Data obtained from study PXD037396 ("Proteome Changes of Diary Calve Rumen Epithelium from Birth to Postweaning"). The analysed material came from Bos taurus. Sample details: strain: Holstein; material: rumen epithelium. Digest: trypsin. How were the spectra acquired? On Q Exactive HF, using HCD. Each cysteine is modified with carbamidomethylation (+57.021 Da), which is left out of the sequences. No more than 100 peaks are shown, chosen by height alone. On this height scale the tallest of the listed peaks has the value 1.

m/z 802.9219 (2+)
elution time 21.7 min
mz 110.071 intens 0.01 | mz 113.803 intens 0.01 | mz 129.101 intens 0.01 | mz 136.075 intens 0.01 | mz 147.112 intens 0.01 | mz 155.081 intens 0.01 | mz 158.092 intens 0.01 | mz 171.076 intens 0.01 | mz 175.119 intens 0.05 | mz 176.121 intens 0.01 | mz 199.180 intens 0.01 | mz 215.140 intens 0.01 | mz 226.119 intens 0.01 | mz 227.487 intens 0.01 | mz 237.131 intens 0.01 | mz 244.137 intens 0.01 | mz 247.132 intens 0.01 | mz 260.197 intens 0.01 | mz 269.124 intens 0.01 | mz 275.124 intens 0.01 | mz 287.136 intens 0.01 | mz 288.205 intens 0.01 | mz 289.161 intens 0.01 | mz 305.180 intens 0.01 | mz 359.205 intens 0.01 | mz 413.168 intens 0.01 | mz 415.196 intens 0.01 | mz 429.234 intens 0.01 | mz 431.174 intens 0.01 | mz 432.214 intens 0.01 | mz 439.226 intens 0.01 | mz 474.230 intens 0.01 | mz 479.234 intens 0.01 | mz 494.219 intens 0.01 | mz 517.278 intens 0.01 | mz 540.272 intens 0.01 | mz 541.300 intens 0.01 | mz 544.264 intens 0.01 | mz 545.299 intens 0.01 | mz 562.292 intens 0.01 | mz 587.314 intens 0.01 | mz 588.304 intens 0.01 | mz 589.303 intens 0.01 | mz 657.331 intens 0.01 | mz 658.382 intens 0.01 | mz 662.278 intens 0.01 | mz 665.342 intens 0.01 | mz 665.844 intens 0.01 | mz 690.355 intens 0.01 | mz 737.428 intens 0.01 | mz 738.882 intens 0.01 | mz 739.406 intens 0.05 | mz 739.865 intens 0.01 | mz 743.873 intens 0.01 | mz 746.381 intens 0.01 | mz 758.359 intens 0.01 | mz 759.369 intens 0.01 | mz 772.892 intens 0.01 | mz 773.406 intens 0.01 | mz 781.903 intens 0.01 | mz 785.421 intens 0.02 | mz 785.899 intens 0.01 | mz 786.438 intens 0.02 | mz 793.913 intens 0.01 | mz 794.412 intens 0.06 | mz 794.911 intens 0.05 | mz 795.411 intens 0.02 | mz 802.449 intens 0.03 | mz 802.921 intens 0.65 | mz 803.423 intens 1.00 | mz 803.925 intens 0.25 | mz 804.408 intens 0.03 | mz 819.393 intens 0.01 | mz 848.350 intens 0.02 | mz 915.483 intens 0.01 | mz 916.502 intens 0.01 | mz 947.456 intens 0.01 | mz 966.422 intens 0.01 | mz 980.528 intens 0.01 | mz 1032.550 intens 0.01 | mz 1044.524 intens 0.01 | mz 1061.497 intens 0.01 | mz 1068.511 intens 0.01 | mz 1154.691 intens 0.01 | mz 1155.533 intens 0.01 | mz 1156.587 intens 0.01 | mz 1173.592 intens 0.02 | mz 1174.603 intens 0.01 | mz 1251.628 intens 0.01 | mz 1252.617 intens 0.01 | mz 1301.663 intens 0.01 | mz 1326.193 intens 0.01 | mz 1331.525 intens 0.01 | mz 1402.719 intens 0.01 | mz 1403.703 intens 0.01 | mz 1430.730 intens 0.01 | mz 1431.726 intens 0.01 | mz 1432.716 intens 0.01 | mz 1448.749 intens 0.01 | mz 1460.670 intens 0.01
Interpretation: KFREEEQLLQER
Posterior probability: 0.99
Competing matches: none
Modifications: none
Matched intensity: 81%
Bond coverage: 11 of 11
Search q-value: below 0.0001
Protein: Trichohyalin (TCHH, A0A3Q1LZM5)
Taxon: Bos taurus
Order taken from the database: none
Peak annotations: 158.092 = y1-NH3, 175.119 = y1, 176.121 = y1+i, 287.136 = y2-NH3, 415.196 = y3-NH3, 432.214 = y3, 474.230 = b7²⁺, 545.299 = y4, 587.314 = b9²⁺, 658.382 = y5, 665.342 = y10²⁺, 665.844 = y10²⁺+i, 690.355 = b5, 738.882 = y11²⁺, 786.438 = y6, 793.913 = prec-H2O²⁺, 794.412 = prec-NH3²⁺, 794.911 = prec-NH3²⁺+i, 795.411 = prec-NH3²⁺+2i, 802.921 = prec²⁺, 803.423 = prec²⁺+i, 803.925 = prec²⁺+2i, 819.393 = b6, 915.483 = y7, 947.456 = b7, 1044.524 = y8, 1156.587 = b9-NH3, 1173.592 = y9, 1174.603 = y9+i, 1301.663 = b10, 1402.719 = a11, 1430.730 = b11, 1431.726 = b11+i